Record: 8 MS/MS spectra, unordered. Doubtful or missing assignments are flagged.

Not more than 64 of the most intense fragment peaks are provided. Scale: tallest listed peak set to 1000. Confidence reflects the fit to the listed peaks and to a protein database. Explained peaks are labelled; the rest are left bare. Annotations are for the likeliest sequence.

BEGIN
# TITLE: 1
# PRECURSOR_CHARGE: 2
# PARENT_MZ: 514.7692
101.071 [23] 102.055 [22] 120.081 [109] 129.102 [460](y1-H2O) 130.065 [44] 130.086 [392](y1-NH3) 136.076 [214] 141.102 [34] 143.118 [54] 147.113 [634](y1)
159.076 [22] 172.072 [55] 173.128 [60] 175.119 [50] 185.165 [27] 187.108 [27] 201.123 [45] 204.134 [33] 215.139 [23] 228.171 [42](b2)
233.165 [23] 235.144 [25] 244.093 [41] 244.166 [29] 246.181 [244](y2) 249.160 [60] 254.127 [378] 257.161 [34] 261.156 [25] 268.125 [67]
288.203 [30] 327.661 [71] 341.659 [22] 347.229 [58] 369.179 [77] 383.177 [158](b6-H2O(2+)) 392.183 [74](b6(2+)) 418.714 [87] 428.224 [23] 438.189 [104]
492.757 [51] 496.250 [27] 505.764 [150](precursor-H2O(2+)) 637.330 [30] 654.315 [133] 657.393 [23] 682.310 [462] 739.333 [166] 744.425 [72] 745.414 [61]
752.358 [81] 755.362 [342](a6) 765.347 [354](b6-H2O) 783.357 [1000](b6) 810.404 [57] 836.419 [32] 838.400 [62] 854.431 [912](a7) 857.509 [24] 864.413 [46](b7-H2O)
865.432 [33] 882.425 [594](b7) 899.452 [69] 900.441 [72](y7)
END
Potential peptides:
- KVNT(ph)M(ox)LVK (prob. 95%)
Theoretical neutral mass: 1027.5137 Da; Mass error: +9.8 ppm; Bonds covered: 4 of 7

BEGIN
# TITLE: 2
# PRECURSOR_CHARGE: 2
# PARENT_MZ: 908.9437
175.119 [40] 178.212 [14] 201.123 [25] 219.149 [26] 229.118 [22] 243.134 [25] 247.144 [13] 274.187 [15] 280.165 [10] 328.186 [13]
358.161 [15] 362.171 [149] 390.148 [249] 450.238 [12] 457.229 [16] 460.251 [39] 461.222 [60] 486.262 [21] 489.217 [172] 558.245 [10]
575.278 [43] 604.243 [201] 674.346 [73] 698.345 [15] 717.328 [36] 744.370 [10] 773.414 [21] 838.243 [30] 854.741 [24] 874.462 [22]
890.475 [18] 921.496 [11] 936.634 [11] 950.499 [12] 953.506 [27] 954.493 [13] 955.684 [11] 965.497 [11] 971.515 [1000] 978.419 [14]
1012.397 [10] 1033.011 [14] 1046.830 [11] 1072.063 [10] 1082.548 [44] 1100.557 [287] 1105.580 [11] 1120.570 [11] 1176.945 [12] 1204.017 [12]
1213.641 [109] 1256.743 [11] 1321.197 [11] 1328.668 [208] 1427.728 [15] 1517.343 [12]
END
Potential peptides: none found

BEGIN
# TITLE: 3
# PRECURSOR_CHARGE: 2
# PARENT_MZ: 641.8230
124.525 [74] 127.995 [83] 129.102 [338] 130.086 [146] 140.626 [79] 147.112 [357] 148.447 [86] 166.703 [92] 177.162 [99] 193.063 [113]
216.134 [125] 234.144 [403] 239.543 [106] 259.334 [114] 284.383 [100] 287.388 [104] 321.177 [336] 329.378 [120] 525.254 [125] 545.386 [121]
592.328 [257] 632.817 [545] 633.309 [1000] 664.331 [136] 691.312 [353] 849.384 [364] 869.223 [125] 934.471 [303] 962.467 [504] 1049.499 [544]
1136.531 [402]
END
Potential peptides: none found

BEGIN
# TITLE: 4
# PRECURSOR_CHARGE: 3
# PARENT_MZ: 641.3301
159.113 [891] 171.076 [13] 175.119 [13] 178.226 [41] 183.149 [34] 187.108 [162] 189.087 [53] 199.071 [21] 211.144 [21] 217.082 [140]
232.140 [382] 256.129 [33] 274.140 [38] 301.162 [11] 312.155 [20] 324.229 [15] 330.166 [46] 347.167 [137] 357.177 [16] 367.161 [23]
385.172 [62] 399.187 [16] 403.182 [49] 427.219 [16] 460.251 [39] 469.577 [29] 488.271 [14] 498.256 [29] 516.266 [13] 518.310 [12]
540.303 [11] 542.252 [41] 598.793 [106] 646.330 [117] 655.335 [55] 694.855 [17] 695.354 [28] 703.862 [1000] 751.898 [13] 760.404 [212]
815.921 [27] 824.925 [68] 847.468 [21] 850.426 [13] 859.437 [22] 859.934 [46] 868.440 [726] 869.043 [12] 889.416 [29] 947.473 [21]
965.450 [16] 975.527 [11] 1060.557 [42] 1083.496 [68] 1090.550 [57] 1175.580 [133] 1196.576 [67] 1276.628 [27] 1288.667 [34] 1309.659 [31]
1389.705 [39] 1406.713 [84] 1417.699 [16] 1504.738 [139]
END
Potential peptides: no confident match

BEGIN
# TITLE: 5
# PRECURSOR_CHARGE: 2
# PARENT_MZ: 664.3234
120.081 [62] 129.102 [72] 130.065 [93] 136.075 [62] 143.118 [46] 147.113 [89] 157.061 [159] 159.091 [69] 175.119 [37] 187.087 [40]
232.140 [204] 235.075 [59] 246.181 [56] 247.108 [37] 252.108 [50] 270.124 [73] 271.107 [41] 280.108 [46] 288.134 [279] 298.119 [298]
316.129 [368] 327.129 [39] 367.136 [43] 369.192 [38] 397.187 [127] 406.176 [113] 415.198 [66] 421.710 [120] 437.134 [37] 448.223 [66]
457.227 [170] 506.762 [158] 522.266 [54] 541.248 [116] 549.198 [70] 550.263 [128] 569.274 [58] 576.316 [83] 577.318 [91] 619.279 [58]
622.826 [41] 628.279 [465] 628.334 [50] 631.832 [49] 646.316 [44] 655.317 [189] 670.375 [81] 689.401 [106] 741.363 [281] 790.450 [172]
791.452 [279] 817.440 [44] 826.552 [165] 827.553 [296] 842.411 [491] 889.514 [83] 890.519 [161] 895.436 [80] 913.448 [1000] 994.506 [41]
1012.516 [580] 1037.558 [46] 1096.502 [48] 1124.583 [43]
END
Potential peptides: unidentified

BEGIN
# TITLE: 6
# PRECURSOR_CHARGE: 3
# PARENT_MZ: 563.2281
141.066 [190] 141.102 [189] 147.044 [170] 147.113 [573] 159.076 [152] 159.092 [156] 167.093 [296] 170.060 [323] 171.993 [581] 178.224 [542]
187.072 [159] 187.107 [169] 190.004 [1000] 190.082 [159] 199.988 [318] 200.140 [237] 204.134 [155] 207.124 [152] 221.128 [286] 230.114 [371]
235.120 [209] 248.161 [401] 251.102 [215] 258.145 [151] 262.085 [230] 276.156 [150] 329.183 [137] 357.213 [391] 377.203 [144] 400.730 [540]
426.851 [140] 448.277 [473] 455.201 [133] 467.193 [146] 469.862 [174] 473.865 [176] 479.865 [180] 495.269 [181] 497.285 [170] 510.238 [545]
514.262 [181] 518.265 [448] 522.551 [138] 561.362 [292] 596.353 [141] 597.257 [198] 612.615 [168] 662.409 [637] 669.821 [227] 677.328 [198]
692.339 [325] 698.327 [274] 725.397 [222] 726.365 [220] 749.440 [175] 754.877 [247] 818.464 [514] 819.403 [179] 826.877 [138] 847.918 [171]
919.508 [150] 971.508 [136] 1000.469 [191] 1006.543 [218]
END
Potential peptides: unidentified

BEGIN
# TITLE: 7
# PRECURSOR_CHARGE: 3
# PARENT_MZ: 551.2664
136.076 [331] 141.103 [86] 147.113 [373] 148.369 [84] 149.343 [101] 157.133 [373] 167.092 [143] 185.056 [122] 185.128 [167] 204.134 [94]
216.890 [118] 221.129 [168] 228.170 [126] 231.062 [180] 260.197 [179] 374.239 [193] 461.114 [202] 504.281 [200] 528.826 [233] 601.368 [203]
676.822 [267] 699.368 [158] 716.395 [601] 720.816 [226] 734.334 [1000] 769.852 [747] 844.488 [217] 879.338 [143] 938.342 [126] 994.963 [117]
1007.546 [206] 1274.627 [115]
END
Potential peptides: no reliable match

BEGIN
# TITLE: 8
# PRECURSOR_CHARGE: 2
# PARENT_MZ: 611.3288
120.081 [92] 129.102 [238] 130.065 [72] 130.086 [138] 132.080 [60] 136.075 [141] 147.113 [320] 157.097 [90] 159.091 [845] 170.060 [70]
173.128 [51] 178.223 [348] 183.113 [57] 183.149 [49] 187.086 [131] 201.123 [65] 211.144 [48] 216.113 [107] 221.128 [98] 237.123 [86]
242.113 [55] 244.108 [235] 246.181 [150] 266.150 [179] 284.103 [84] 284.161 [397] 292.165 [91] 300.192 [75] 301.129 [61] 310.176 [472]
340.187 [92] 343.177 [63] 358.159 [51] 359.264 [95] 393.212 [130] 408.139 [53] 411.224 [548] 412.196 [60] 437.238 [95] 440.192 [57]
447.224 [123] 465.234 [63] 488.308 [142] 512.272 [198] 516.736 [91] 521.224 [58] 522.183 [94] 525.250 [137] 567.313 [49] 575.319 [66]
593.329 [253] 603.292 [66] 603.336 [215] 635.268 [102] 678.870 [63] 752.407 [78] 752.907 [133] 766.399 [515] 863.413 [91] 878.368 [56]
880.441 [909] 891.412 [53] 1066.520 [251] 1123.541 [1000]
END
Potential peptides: unassigned

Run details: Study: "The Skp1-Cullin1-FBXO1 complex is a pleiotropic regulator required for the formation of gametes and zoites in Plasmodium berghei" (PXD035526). Species of origin: Plasmodium berghei anka. Formaldehyde-fixed parasites lysed in RIPA, anti-HA magnetic bead immunoprecipitation, on-bead urea reduction/alkylation and trypsin digestion, C18 desalting; nanoLC-ESI-MS/MS DDA on Q Exactive Plus or Orbitrap Fusion Lumos, 90 min C18 gradient.